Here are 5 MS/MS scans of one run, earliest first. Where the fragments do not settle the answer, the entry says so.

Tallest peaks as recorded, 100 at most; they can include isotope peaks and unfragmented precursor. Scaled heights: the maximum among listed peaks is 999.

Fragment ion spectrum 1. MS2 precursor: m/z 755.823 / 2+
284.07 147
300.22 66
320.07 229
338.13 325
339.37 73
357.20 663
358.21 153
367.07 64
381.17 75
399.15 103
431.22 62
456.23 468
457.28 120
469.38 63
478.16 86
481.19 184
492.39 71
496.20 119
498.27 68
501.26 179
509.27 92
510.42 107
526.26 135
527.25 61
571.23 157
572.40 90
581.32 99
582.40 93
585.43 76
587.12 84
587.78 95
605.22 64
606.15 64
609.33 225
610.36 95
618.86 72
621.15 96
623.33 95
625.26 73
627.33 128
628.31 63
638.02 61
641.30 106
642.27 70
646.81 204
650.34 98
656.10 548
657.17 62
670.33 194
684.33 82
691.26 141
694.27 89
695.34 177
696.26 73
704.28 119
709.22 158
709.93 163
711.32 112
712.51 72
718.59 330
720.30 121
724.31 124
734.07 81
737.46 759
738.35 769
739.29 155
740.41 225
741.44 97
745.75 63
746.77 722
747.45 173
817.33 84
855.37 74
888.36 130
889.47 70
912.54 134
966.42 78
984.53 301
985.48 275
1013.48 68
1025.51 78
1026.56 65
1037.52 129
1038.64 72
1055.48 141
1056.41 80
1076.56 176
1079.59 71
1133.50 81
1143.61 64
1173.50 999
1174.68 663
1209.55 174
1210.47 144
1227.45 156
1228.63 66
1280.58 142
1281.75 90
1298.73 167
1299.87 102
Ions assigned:
y3	284.07
b3	338.13
y4-H2O	381.17
y4	399.15
y5	456.23
y5+i	457.28
b5	492.39
y10^2	510.42
y6	571.23
b6-H2O	605.22
b6	623.33
y13^2	656.10
y7	670.33
b7	694.27
b14^2	718.59
prec-H2O^2	746.77
y8	817.33
y9	888.36
y9+i	889.47
b10-H2O	1037.52
b10-H2O+i	1038.64
b10	1055.48
b10+i	1056.41
y11	1076.56
y12	1173.50
y12+i	1174.68
b12-H2O	1209.55
b12-H2O+i	1210.47
b13-H2O	1280.58
b13-H2O+i	1281.75
b13	1298.73
b13+i	1299.87
Interpretation: EAHPGMAFVDGDAHG
Estimated confidence: 99%
Calculated monoisotopic mass: 1509.6307 Da
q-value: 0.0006
Protein match: Alkaline phosphatase (MXAN_1389, Q1DCH7)
Organism: Myxococcus xanthus

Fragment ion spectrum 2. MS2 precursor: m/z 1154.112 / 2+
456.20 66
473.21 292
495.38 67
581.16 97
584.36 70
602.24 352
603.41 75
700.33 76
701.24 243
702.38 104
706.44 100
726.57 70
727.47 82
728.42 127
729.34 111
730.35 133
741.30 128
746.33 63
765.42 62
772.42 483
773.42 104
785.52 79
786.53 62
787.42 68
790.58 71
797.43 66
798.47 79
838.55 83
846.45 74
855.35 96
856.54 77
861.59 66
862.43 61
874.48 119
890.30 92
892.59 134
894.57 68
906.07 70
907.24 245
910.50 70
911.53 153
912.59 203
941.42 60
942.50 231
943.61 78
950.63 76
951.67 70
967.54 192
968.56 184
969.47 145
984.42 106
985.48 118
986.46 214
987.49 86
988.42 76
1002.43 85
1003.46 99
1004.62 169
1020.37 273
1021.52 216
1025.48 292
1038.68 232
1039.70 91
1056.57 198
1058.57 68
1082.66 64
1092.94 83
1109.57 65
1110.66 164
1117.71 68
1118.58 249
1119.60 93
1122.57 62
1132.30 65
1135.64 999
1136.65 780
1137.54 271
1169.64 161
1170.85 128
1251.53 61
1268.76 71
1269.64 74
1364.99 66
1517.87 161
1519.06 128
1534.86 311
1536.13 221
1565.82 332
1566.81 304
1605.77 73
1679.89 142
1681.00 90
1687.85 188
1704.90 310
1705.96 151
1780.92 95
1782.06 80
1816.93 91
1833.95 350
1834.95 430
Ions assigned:
y5-NH3	456.20
y5	473.21
y6-H2O	584.36
y6	602.24
y6+i	603.41
y7	701.24
y7+i	702.38
b8	741.30
y8	772.42
y8+i	773.42
b9	838.55
y10	942.50
y10+i	943.61
b10	967.54
y20^2	1004.62
y11	1056.57
y12	1169.64
y13	1268.76
b16-NH3	1517.87
b16-NH3+i	1519.06
b16	1534.86
y16	1565.82
y16+i	1566.81
b17	1605.77
y17	1679.89
y17+i	1681.00
b18-NH3	1687.85
b18	1704.90
b18+i	1705.96
y18	1780.92
y18+i	1782.06
b19-NH3	1816.93
b19	1833.95
b19+i	1834.95
Interpretation: AVAGQVTNPEAVLNGIAVEPGSGR picked at isotope +1
Estimated confidence: 99%
Calculated monoisotopic mass: 2305.2026 Da
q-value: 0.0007
Protein match: Glutaminyl-peptide cyclotransferase family protein (MXAN_0936, Q1DDS6)
Organism: Myxococcus xanthus

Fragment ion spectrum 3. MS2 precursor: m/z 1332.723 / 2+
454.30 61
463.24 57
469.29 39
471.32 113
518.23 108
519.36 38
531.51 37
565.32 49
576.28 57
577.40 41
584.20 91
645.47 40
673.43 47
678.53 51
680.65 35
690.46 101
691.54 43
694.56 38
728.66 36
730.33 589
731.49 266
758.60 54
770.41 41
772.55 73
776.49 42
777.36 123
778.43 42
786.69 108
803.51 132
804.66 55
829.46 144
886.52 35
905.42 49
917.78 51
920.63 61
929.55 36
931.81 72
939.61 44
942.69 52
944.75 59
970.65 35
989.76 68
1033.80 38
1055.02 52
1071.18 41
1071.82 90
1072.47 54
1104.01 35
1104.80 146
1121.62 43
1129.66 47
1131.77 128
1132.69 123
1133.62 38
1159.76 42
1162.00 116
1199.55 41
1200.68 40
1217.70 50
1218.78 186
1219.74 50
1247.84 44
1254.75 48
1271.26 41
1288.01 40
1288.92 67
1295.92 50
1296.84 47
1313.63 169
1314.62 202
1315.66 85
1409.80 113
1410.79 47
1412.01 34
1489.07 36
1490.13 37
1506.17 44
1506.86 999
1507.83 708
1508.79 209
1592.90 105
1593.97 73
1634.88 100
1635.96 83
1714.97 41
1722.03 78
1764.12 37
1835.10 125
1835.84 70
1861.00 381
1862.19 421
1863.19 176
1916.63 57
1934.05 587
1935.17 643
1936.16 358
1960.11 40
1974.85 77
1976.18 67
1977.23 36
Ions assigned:
y4	518.23
y4+i	519.36
b5	576.28
y6	730.33
y6+i	731.49
b7	803.51
b7+i	804.66
y7	829.46
y8	942.69
a10	1129.66
y20^2	1162.00
b11	1254.75
y12	1409.80
y12+i	1410.79
y13	1506.86
y13+i	1507.83
b14	1592.90
b14+i	1593.97
y14	1634.88
y14+i	1635.96
b15	1722.03
y15	1764.12
b16	1835.10
y16	1861.00
y16+i	1862.19
b17	1934.05
b17+i	1935.17
Interpretation: IIDYALNPEKPPQIEIVPDEELK picked at isotope +1
Estimated confidence: 50%
Alternative assignments: IIDYALNPEKPPQLEIVPDEELK picked at isotope +1 (prob. 50%)

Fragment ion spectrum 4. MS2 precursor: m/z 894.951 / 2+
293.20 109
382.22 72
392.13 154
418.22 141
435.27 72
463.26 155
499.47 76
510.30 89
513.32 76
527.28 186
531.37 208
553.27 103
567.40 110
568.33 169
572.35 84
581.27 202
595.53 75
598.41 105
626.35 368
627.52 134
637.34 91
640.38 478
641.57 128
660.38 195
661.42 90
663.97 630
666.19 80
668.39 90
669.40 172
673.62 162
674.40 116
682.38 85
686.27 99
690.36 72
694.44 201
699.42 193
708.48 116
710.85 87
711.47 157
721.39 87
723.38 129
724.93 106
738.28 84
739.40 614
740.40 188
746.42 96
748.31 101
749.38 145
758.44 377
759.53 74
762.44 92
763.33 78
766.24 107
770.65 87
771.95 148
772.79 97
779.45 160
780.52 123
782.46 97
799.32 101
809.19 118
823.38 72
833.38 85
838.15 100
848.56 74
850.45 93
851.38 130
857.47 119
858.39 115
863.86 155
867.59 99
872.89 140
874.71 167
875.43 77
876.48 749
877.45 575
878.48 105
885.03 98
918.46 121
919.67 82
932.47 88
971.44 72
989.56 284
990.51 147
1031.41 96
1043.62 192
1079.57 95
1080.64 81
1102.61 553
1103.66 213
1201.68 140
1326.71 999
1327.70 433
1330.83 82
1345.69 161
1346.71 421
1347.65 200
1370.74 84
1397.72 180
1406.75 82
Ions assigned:
b2	293.20
b3	392.13
a4	435.27
b4	463.26
y9-H2O^2	513.32
y5	572.35
y12^2	663.97
y13-H2O^2	690.36
y13^2	699.42
b7	746.42
y7	758.44
y7+i	759.53
y8	857.47
b8	932.47
b9	1031.41
y9	1043.62
y12	1326.71
y12+i	1327.70
b12	1330.83
y13	1397.72
Interpretation: YEVAPGEWVGELNVAR
Estimated confidence: 99%
Calculated monoisotopic mass: 1787.8842 Da
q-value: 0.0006
Protein match: Peptidase M14 carboxypeptidase A domain-containing protein (MXAN_5846, Q1D040)
Organism: Myxococcus xanthus

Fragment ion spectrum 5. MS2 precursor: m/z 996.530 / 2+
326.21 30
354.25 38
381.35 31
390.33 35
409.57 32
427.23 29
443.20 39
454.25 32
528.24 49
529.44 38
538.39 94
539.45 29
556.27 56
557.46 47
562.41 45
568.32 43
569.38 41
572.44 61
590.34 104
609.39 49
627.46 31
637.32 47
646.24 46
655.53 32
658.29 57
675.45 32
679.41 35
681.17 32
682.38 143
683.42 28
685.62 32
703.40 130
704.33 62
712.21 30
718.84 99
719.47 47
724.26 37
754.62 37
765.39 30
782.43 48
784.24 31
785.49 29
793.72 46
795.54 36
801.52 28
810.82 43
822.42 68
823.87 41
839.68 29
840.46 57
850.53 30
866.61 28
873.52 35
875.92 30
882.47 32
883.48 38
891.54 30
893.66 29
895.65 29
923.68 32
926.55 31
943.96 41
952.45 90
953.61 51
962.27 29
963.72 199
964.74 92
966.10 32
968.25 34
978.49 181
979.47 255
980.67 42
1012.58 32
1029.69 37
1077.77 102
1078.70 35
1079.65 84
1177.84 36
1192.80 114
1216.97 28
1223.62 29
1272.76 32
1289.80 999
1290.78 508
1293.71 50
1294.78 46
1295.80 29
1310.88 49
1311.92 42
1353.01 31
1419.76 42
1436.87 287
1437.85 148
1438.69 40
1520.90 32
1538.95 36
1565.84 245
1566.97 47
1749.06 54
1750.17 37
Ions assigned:
b4	427.23
b5-H2O	538.39
b5	556.27
y5	568.32
a6	675.45
y6	682.38
y6+i	683.42
b6	703.40
b6+i	704.33
y13^2	718.84
b7-H2O	782.43
y7	795.54
y8	866.61
y9	963.72
y9+i	964.74
b9-NH3	1012.58
b9	1029.69
y10	1077.77
y10+i	1078.70
y11	1192.80
y12-NH3	1272.76
y12	1289.80
y12+i	1290.78
b12-NH3	1293.71
b12-NH3+i	1294.78
b12	1310.88
b12+i	1311.92
y13-NH3	1419.76
y13	1436.87
y13+i	1437.85
b14-H2O	1520.90
b14	1538.95
y14	1565.84
y14+i	1566.97
b16	1749.06
Interpretation: ELAIEFPDNPAINNPLPK
Estimated confidence: 99%
Calculated monoisotopic mass: 1991.0364 Da
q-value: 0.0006
Protein match: Outer membrane protein P1 (MXAN_7040, Q1CWS0)
Organism: Myxococcus xanthus

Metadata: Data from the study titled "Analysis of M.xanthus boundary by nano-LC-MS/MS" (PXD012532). Sample from Myxococcus xanthus DK 1622. Proteomics of Myxococcus xanthus colony boundaries formed between wild-type DK1622 and the incompatible immunity mutant ΔMXAN_0049 on agar plates. Cells from the boundary zone are compared with cells from non-boundary interaction zones (DK1622 against DK1622 and ΔMXAN_0049 against ΔMXAN_0049), with three biological replicates each. Colony cells at interaction zone scraped from CTT agar, sonicated in PBS, reduced/alkylated, filter desalted, trypsin in-solution digest, ZipTip C18; nano-LC C18 (Reprosil) 120 min gradient, LTQ Orbitrap Velos Pro, DDA top10 CID. Sample conditions: strain: DK1622; material: colony cells from interaction zone; medium: CTT agar (1.5%); pairing: wild type with wild type (non-boundary); genotype: wild type. Proteolysis was carried out with trypsin. Acquisition details: instrument LTQ Orbitrap Velos, fragmentation CID. Fragments were measured at unit resolution, so match them within 0.5 m/z.